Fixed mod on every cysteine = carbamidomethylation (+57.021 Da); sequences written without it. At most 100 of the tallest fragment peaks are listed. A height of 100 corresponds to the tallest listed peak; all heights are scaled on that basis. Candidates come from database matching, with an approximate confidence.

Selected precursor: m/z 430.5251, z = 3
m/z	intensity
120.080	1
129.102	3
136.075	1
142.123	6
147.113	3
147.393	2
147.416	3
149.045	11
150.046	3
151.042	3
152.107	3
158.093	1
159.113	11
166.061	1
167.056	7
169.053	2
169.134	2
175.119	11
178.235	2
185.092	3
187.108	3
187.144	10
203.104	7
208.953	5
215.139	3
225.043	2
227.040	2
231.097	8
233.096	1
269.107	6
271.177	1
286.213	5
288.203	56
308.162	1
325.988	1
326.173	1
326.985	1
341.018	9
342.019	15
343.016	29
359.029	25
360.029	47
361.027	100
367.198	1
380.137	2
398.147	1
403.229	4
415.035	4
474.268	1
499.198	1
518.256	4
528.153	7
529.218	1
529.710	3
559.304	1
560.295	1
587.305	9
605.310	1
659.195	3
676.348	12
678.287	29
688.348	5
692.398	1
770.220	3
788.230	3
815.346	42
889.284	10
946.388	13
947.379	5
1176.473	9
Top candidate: LTEMHCDDIR - firm, 99%
Formula: C51H84N16O19S2; Matched intensity: 33%; Backbone bonds with an ion: 9 of 9; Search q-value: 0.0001; Taxon: Trichoplusia ni; Precursor neutral mass: 1288.553 Da
Peaks accounted for: [(175.119, "y_1"), (288.203, "y_2"), (403.229, "y_3"), (518.256, "y_4"), (678.287, "y_5"), (815.346, "y_6"), (946.388, "y_7"), (1176.473, "y_9"), (215.139, "b_2"), (158.093, "y_1-NH3"), (271.177, "y_2-NH3"), (529.218, "y_8-H2O^2+"), (529.710, "y_8-NH3^2+"), (326.173, "b_3-H2O"), (187.144, "a_2"), (380.137, "EMH-H2O internal"), (398.147, "EMH internal"), (499.198, "TEMH internal"), (528.153, "HCDD internal")]

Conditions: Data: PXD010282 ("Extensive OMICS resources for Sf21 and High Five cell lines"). Species in the dataset: Spodoptera frugiperda and Trichoplusia ni. Experimental condition: strain: High Five; material: cells; extract: tryptic peptides, high pH reversed-phase prefractionated; method: MaxQuant Andromeda peak list, HCD FTMS. Proteolysis was carried out with trypsin. Multiply charged fragments may be listed at their singly charged m/z, since the data were charge-deconvoluted.